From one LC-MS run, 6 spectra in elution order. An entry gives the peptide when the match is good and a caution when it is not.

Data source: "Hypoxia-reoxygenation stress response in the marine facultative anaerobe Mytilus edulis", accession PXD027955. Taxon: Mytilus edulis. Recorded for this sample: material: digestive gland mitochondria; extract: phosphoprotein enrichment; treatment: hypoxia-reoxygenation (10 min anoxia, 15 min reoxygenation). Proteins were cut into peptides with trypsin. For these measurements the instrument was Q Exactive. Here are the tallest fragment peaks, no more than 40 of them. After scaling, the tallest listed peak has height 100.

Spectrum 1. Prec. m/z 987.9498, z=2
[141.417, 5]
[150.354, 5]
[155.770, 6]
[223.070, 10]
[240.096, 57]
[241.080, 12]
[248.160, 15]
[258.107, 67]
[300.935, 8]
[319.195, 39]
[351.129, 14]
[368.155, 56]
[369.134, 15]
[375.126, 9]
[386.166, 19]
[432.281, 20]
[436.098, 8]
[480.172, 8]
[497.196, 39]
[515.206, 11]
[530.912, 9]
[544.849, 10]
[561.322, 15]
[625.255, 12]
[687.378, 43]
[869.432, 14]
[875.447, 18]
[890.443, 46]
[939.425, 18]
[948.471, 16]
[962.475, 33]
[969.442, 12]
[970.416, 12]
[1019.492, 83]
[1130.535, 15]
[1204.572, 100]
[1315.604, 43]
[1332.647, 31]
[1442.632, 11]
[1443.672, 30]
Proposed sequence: EQQEQQGQGSGEQELATK - firm
Mods: none
Share of listed intensity explained: 73%
Source protein: PURA (MEDL_38951, A0A8S3SWU9)
Measured neutral mass: 1973.885 Da
Residues whose order the peaks leave open: E1-Q2, G7-Q8, G11-Q13, T17-K18
Peak labels:
b_2-H2O: 240.096
b_2-NH3: 241.080
y_2: 248.160
b_2: 258.107
y_3: 319.195
b_3-H2O: 368.155
b_3-NH3: 369.134
b_3: 386.166
y_4: 432.281
b_4-H2O: 497.196
b_4: 515.206
y_5: 561.322
b_5-H2O: 625.255
y_8: 875.447
y_9: 962.475
y_10: 1019.492
y_11-NH3: 1130.535
y_12: 1204.572
y_13-NH3: 1315.604
y_13: 1332.647
y_14-NH3: 1443.672

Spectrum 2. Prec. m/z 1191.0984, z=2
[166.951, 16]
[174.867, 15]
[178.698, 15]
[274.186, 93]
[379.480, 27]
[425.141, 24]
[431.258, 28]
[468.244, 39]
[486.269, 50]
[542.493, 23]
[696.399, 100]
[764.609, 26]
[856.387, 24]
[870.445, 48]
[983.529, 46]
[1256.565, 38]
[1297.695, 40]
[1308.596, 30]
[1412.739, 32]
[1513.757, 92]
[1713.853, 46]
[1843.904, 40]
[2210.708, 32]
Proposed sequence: EAPGLAETVTDSNILC(+71.04)PLPDVR - tentative
Measured neutral mass: 2380.182 Da
Peak labels:
y_2: 274.186
b_5: 468.244
y_4: 486.269
y_6: 696.399
y_7: 870.445
y_8: 983.529
y_11: 1297.695
y_13: 1513.757

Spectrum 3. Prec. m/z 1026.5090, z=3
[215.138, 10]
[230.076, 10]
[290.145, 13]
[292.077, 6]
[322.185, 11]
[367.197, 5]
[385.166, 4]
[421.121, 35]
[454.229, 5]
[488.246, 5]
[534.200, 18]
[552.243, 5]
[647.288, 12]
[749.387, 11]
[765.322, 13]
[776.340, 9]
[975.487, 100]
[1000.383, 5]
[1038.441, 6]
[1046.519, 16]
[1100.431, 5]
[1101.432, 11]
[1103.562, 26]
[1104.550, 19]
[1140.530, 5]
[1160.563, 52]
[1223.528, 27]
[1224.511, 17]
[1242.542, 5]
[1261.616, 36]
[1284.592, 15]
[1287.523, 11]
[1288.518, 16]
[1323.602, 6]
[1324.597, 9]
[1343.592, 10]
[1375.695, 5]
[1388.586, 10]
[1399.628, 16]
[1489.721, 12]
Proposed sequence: C(+57.02)MEILENSPSVTILDLTGGAPELNAEFR selected as M+1 - good
Mods: carbamidomethylation on C1
Share of listed intensity explained: 58%
Source protein: Fe-S oxidoreductase (MEDL_30065, A0A8S3SE58)
Measured neutral mass: 3076.505 Da (M+1 peak)
Residues whose order the peaks leave open: C1-M2, N7-L14, D15-L16, P21-E22, L23-E26, F27-R28
Peak labels:
int TI: 215.138
b_2: 292.077
y_2: 322.185
b_3: 421.121
int PELN: 454.229
y_8++: 488.246
b_4: 534.200
b_5: 647.288
y_6: 749.387
b_6: 776.340
y_8: 975.487
y_9: 1046.519
y_11: 1160.563
b_11-H2O: 1242.542
y_12: 1261.616
b_12-H2O: 1343.592
y_14: 1489.721

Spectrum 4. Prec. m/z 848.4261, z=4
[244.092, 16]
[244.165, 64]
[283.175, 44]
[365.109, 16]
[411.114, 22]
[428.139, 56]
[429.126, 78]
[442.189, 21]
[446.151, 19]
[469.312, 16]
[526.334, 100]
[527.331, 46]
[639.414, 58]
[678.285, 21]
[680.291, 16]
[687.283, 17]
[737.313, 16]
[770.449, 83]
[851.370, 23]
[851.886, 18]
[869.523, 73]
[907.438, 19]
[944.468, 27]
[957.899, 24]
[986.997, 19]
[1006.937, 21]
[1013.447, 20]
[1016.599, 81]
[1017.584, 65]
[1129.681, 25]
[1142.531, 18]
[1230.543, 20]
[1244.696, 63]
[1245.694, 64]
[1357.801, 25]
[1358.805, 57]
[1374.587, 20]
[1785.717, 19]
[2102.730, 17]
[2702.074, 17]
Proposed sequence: QDSDIPQTDTHWFSESGVIDLFVMLGPKPK selected as M+3 - good
Mods: none
Share of listed intensity explained: 68%
Source protein: Glucosidase II subunit alpha (MEDL_10364, A0A8S3QER1)
Measured neutral mass: 3389.675 Da (M+3 peak)
Residues whose order the peaks leave open: Q1-D2, S3-D4, I5-V18, P27-K28, P29-K30
Peak labels:
b_2: 244.092
y_2: 244.165
int GPK: 283.175
b_4-H2O: 428.139
b_4-NH3: 429.126
int PQTD: 442.189
b_4: 446.151
y_4: 469.312
y_5: 526.334
y_6: 639.414
y_7: 770.449
y_8: 869.523
b_17-NH3++: 957.899
b_18-H2O++: 1006.937
y_9: 1016.599
y_10: 1129.681
y_11: 1244.696
y_11 isotope: 1245.694
y_12: 1357.801
y_12 isotope: 1358.805

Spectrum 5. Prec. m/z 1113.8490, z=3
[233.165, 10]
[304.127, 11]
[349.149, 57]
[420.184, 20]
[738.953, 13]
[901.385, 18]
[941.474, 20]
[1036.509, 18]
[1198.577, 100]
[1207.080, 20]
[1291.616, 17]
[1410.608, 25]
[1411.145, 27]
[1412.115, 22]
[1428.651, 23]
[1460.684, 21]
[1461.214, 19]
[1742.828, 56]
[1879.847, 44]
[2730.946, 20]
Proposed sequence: SNFAVGYSTGDFTLHTNVN(+0.98)DGAEFGASIYQR - fair; SNFAVGYSTGDFTLHTN(+0.98)VNDGAEFGASIYQR - speculative
Too few site-determining ions to place the modification firmly.
Measured neutral mass: 3338.525 Da
Peak labels, taking the likeliest candidate:
b_3: 349.149
b_4: 420.184
y_8: 941.474
y_11: 1198.577
y_22++: 1207.080
y_13-H2O: 1410.608
y_26++: 1411.145
y_13: 1428.651
b_14: 1460.684
y_16: 1742.828
y_17: 1879.847

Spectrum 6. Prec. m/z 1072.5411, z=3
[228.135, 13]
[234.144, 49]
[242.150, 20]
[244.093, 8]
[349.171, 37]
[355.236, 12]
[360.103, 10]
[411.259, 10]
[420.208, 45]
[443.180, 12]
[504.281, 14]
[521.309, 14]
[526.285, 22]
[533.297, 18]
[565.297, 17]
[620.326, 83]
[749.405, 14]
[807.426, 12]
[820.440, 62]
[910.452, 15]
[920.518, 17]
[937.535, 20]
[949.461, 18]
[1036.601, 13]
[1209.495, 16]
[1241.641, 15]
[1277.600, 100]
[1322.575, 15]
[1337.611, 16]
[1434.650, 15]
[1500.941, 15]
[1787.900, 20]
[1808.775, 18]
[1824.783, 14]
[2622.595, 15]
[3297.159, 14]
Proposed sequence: QLPTVLDGIVQLIQDEDC(+57.02)DLESLSLADSK selected as M+1 - good
Mods: carbamidomethylation on C18
Share of listed intensity explained: 58%
Source protein: LRRC16 (MEDL_34273, A0A8S3SGV3)
Measured neutral mass: 3214.601 Da (M+1 peak)
Residues whose order the peaks leave open: Q1-L2, P3-I9, Q11-I13, Q14-E21, S22-L23, S28-K29
Peak labels:
int VQ: 228.135
y_2: 234.144
b_2: 242.150
int QD: 244.093
y_3: 349.171
int QLI: 355.236
int DED: 360.103
int LPTV: 411.259
y_4: 420.208
b_5-H2O: 521.309
int PTVLD: 526.285
y_5: 533.297
y_6: 620.326
b_8-NH3: 807.426
y_8: 820.440
b_9: 937.535
b_10: 1036.601
y_13-H2O: 1434.650
y_16: 1824.783